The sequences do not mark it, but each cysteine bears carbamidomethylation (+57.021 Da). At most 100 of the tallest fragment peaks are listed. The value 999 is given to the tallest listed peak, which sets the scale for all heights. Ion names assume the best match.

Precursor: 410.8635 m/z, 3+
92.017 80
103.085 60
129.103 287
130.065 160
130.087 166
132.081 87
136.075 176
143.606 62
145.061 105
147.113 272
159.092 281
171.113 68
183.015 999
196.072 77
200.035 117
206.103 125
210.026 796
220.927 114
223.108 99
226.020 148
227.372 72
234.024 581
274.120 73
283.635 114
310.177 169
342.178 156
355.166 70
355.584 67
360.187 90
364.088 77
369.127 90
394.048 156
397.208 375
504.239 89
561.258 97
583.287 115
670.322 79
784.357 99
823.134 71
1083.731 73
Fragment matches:
| m/z | ion |
|---|---|
| 147.113 | y1 |
| 310.177 | y2 |
| 397.208 | y3 |
| 583.287 | y4 |
| 670.322 | y5 |
| 784.357 | y7 |
| 360.187 | b4 |
| 504.239 | b6 |
| 561.258 | b7 |
| 129.103 | y1-H2O |
| 130.087 | y1-NH3 |
| 283.635 | y4-NH3^2+ |
| 355.166 | y6-H2O^2+ |
| 342.178 | b4-H2O |
| 136.075 | Imm-Y |
| 159.092 | Imm-W |
First choice: KGSSSGGSWSYK (99%)
Modified residues: none
Monoisotopic mass: 1229.5677 Da
Mass error: +0.8 ppm
Intensity explained: 38%
Taxon: Arabidopsis thaliana
Order not shown by the fragments: K1-S4

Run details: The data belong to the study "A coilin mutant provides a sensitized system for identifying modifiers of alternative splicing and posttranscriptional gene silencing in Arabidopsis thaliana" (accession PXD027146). Taxonomy: Arabidopsis thaliana. Sample conditions: strain: Col-0; material: seedlings; time: 2 weeks old. Proteolytic enzyme: trypsin. Setup: Q Exactive, HCD.